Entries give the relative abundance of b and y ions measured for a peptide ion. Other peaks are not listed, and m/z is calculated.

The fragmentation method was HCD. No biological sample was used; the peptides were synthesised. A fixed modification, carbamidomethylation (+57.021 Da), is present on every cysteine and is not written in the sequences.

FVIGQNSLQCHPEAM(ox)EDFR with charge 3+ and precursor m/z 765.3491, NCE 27
967.910(100) [y16(2+)]
247.144(93) [b2]
1024.452(72) [y17(2+)]
322.187(50) [y2]
875.370(37) [y14(2+)]
1010.425(28) [y8]
818.348(20) [y13(2+)]
774.832(13) [y12(2+)]
939.399(10) [y15(2+)]
654.261(8) [y10(2+)]
360.228(8) [b3]
718.290(8) [y11(2+)]
505.716(7) [y8(2+)]
175.119(6) [y1]
417.250(4) [b4]
1147.484(4) [y9]
1307.514(3) [y10]
437.214(3) [y3]
913.372(3) [y7]
1435.573(2) [y11]
746.383(2) [b7]
713.292(2) [y5]
574.245(2) [y9(2+)]
659.351(2) [b6]
545.308(1) [b5]

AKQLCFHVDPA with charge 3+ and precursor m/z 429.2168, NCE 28
550.271(100) [b9(2+)]
187.108(27) [y2]
200.139(26) [b2]
443.224(18) [b7(2+)]
110.071(13) [imm. H]
328.198(12) [b3]
492.758(5) [b8(2+)]
441.282(5) [b4]
598.798(5) [b10(2+)]
885.440(5) [b7]
748.381(3) [b6]
601.313(2) [b5]
1099.535(2) [b9]
301.160(1) [b5(2+)]
685.330(1) [y6]
984.508(1) [b8]

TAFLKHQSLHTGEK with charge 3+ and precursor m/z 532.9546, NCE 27
712.886(100) [y12(2+)]
639.352(26) [y11(2+)]
173.092(25) [b2]
518.762(17) [y9(2+)]
582.810(17) [y10(2+)]
147.113(15) [y1]
748.404(14) [y13(2+)]
725.875(10) [b13(2+)]
771.400(9) [y7]
320.160(7) [b3]
434.225(6) [y4]
571.283(6) [y5]
1036.517(6) [y9]
450.233(4) [y8(2+)]
457.248(4) [b8(2+)]
413.732(4) [b7(2+)]
899.458(4) [y8]
684.367(3) [y6]
276.155(3) [y2]
333.177(3) [y3]
582.320(2) [b10(2+)]
286.145(2) [y5(2+)]
513.790(1) [b9(2+)]
433.245(1) [b4]
632.844(1) [b11(2+)]

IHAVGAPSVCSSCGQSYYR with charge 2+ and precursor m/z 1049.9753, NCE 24
549.314(100) [b6]
1550.636(93) [y13]
322.187(51) [b3]
1678.695(50) [y15]
421.256(40) [b4]
924.904(36) [y17(2+)]
993.433(31) [y18(2+)]
1848.800(31) [y17]
251.150(30) [b2]
1777.763(21) [y16]
1267.483(14) [y10]
478.277(13) [b5]
775.822(13) [y13(2+)]
1621.673(10) [y14]
1020.420(8) [y8]
1366.551(7) [y11]
889.385(7) [y16(2+)]
716.336(7) [y5]

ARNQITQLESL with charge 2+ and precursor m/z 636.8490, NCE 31
812.437(100) [b7]
1054.564(72) [b9]
219.134(70) [y2]
925.521(52) [b8]
583.331(44) [b5]
684.379(28) [b6]
132.102(26) [y1]
406.722(18) [b7(2+)]
470.247(18) [b4]
463.264(15) [b8(2+)]
571.302(9) [b10(2+)]
342.693(6) [b6(2+)]
348.177(6) [y3]
1141.596(6) [b10]
292.169(3) [b5(2+)]
461.261(2) [y4]
228.146(2) [b2]
803.451(2) [y7]
690.367(1) [y6]